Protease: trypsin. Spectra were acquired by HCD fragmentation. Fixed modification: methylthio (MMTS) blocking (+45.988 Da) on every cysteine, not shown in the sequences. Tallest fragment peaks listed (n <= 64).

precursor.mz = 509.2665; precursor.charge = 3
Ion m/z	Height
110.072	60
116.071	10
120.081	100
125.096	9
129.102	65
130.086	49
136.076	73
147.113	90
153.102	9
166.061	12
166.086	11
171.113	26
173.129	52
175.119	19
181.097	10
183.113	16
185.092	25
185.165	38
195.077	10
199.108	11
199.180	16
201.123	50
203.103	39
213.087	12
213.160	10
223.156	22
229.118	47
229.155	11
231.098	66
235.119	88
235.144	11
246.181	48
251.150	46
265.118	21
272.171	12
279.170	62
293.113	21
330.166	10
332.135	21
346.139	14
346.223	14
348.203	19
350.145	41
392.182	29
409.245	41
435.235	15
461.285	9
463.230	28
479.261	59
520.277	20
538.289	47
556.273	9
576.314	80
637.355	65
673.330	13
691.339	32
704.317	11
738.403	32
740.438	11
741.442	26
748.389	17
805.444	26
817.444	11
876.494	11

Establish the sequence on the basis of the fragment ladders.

Precursor: m/z 509.2665; charge: 3+; neutral mass: 1524.778 Da.

y-ion ladder, read starting at the C-terminus, from H2O plus a proton (19.018):
y1 147.113: +128.095 = K
y2 246.181: +99.068 = V
y3 409.245: +163.064 = Y
y4 538.289: +129.044 = E
y5 637.355: +99.066 = V
y6 738.403: +101.048 = T
Remainder from the last y ion to MH+: 787.38 = residues not identified by this step

b series | from N-terminus | start H+ (1.007):
b2 213.087: +212.080 = a mass that would fit D + P
b3 350.145: +137.058 = H
b4 463.230: +113.085 = L/I
b5 576.314: +113.084 = L/I
b6 691.339: +115.025 = D

Between the cleavages of b 691.339 and y 738.403, by the precursor mass: 97.05 = P

So far the sequence reads (212.080 Da)HLLDPTVEYVK, with masses in place of the unread parts. Each L may be isoleucine.

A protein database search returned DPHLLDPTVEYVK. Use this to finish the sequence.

212.080 Da is DP, whose residues add up to 212.080.
Its calculated mass is 1524.782 Da, and the precursor gives 1524.778.

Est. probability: 0.99
Fragment assignments: y1 147.113; y2 246.181; y3 409.245; y4 538.289; y5 637.355; y6 738.403; b2 213.087; b3 350.145; b4 463.230; b5 576.314; b6 691.339; y1-H2O 129.102; y1-NH3 130.086; y2-NH3 229.155; y4-H2O 520.277; y7-H2O 817.444; b2-H2O 195.077; b3-H2O 332.135; b6-H2O 673.330; a2 185.092; a4 435.235; internal PT-CO 171.113; internal TV-CO 173.129; internal PT-H2O 181.097; internal TV-H2O 183.113; internal PT 199.108; internal TV 201.123; internal HL-CO 223.156; internal LD 229.118; internal PH 235.119; internal HL 251.150; internal EY-CO 265.118; internal EY 293.113; internal TVE 330.166; internal PHL 348.203; internal VEY 392.182; internal PHLL 461.285; internal HLLD 479.261; immonium H 110.072; immonium Y 136.076